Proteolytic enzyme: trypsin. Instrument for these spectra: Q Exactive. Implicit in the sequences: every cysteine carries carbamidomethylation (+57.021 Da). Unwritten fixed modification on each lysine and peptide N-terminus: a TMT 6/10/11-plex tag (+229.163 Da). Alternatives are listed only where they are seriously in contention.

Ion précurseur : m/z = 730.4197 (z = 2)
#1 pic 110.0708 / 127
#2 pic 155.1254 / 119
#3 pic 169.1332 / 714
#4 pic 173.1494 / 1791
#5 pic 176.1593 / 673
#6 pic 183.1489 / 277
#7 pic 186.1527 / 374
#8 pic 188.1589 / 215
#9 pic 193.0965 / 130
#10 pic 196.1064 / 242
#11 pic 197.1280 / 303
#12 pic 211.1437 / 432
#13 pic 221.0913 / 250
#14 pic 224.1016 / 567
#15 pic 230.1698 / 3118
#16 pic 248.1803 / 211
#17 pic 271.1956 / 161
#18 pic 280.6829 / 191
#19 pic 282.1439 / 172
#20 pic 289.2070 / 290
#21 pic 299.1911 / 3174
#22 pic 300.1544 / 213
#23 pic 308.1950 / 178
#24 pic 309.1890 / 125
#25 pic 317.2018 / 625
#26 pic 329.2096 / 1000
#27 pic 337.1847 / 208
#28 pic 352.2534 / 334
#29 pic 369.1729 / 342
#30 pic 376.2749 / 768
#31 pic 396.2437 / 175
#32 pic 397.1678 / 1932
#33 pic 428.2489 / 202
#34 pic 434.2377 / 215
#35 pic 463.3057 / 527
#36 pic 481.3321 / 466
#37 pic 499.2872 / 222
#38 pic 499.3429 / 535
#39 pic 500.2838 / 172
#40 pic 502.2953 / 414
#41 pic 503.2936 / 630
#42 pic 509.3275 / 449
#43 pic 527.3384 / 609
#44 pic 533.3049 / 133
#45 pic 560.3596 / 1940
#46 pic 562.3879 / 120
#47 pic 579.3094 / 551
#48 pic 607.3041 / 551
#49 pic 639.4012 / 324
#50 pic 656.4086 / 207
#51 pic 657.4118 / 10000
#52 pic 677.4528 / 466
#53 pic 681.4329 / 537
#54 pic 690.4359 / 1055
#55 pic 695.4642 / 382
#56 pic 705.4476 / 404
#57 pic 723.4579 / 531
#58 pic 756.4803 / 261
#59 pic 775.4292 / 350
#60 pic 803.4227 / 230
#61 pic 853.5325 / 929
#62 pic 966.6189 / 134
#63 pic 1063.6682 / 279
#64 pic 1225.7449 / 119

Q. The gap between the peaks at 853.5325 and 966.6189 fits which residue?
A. Here the gap is 113.0864, a match for leucine or isoleucine (L/I) with its residue mass of 113.0841.

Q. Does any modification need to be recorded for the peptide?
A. Yes. To report: phosphorylation on S1.

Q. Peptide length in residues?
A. The peptide has 9 residues.

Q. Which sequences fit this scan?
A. S(ph)PLPVPPSK (prob. 0.99)

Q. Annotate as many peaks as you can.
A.
y1: 376.2749
y2: 463.3057
y3: 560.3596
y4: 657.4118
y4++: 329.2096
y5: 756.4803
y6: 853.5325
y7: 966.6189
y8: 1063.6682
b1: 397.1678
b3: 607.3041
b5: 803.4227
y4-H2O: 639.4012
b2-H3PO4: 396.2437
b3-H3PO4: 509.3275
b5-H3PO4: 705.4476
a1: 369.1729
a3: 579.3094
a5: 775.4292
precursor-H3PO4++: 681.4329
PV-CO internal: 169.1332
PL-CO internal: 183.1489
PV internal: 197.1280
PL internal: 211.1437
PPS internal: 282.1439
PLP internal: 308.1950
tag ion: 230.1698

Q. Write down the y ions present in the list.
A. y1, y2, y3, y4, y5, y6, y7 and y8.

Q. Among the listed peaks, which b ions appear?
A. b1, b3 and b5.

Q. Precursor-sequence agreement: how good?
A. A theoretical m/z of 730.4199 puts the error at -0.3 ppm.